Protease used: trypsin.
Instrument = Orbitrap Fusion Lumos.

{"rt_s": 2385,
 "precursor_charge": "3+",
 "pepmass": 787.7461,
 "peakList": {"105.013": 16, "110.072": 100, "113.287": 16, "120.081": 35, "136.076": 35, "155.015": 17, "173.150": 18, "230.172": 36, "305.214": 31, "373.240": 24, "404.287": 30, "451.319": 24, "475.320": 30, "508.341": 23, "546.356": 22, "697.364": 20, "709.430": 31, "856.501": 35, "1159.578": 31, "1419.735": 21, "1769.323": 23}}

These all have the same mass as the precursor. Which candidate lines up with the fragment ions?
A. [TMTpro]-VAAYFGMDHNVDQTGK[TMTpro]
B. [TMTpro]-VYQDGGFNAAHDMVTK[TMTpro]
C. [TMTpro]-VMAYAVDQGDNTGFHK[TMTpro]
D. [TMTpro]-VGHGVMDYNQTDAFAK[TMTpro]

Option A, [TMTpro]-VAAYFGMDHNVDQTGK[TMTpro].

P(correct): 0.99
Peaks accounted for: 110.072 [Imm-H], 136.076 [Imm-Y], 120.081 [Imm-F], 1159.578 [b8], 305.214 [whole tag], 475.320 [b2], 404.287 [b1], 451.319 [y1], 508.341 [y2], 546.356 [b3]